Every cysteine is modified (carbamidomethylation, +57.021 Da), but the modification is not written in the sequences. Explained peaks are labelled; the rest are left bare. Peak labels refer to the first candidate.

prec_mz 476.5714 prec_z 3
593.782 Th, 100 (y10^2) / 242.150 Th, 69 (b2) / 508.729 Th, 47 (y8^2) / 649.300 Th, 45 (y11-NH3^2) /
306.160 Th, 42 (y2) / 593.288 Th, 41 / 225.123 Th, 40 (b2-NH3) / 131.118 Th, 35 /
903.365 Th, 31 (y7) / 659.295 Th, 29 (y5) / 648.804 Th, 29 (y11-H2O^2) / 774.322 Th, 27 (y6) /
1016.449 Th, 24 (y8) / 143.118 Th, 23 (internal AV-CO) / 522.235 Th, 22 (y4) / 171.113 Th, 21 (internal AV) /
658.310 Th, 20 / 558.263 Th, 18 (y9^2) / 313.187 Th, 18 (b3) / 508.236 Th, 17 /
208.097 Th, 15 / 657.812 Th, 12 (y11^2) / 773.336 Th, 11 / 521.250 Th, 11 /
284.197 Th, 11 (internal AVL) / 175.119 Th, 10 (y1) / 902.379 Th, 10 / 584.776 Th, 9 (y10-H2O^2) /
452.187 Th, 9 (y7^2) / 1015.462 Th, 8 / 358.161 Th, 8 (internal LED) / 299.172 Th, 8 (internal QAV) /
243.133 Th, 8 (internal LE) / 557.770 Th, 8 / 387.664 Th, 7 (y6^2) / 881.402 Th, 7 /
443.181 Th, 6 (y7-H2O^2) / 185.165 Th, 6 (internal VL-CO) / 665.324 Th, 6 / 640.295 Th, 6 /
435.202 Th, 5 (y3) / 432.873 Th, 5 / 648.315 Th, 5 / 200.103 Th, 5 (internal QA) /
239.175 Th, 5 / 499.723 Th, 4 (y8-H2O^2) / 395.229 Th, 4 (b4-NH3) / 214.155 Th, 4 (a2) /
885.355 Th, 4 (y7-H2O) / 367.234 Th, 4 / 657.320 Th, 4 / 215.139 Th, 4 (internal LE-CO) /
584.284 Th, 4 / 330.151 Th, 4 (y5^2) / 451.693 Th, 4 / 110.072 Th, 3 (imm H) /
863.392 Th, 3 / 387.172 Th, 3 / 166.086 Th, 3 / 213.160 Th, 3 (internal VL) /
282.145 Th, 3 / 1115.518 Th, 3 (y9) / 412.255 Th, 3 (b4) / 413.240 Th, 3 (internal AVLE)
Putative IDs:
  IQAVLEDHSQ[+0.9840]MR (0.99)
Elemental formula: C59H98N18O21S; Monoisotopic mass: 1426.6875 Da; Intensity explained: 75%; Cleavages seen: 11 of 11; From protein: Telomerase-binding protein EST1A (SMG6, Q86US8); Position in protein: 1226-1237; Species: Homo sapiens

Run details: Organism of origin: Homo sapiens. Enzyme used for proteolysis: trypsin. Fragmentation by HCD.